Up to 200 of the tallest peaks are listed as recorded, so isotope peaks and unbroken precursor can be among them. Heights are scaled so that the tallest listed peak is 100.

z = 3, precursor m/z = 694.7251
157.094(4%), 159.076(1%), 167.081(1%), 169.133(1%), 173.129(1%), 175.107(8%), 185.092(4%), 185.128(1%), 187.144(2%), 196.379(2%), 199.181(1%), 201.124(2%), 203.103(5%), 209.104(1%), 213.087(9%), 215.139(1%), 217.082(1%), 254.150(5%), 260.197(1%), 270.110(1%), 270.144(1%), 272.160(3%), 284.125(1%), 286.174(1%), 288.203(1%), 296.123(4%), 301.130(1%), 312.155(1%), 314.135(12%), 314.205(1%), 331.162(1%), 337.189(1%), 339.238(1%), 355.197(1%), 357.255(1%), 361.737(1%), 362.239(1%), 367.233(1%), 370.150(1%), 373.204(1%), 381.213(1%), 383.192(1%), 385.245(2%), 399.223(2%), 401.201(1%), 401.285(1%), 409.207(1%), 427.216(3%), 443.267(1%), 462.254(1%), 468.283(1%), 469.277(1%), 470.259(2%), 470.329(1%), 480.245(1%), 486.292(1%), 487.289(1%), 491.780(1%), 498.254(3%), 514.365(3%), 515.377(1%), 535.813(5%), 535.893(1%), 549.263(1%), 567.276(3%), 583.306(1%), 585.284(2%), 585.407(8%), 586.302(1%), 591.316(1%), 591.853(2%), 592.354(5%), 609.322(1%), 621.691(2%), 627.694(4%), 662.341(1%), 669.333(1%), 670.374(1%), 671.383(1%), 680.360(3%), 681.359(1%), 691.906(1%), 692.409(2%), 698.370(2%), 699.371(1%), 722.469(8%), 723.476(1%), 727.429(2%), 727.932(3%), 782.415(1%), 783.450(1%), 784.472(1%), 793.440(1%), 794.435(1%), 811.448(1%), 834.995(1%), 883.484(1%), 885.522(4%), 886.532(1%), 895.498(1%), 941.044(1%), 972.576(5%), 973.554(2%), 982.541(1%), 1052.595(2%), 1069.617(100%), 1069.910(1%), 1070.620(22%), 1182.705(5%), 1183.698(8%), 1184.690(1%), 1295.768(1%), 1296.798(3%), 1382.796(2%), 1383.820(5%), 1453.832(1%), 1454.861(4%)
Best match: TTPDTLASLLPSYHALIIR
Certainty: 99%
Modified residues: none
Theoretical neutral mass: 2081.1521 Da
Matched intensity: 71%
Observed mass: 2081.153 Da
Order not shown by the fragments: P3-L6, I18-R19
Interpreted peaks:
y9 1069.617
y9 isotope 1070.620
int. TPD 314.135
int. PD 213.087
y6 722.469
y5 585.407
a2 175.107
b2 203.103
y8 972.576
y10 1182.705
int. TPD-H2O 296.123
b2-H2O 185.092
y7 885.522
a3 272.160
int. PDTLA 498.254
int. PDTL 427.216
y4 514.365
y12 1382.796
y10^2+ 591.853
int. SL 201.124
int. LASL 385.245
int. PDTLAS 585.284
int. TL-CO 187.144
y13^2+ 727.429
y9-NH3 1052.595
y11 1295.768
y2 288.203
int. SL-CO 173.129
int. TL 215.139
y13 1453.832
y6^2+ 361.737
y3 401.285
y7^2+ 443.267
y12^2+ 691.906
int. SLL 314.205
int. DTLA 401.201
int. DT 217.082
y16-NH3^2+ 883.484
int. PSYHAL 669.333
int. AS 159.076
y18-NH3^2+ 982.541
int. TLA 286.174
int. LA 185.128
int. HA 209.104
int. YH 301.130
y7 isotope 886.532
y6 isotope 723.476

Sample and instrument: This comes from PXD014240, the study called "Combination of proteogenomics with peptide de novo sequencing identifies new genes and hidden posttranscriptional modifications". Organism: Sordaria macrospora. Sample details: strain: R19027 (wild type); genotype: wild type; genome: PRJNA391581; material: mycelium; time: 7 days; medium: BMM liquid medium; method: trypsin digestion, pH 8. Peptides were produced with trypsin as the protease.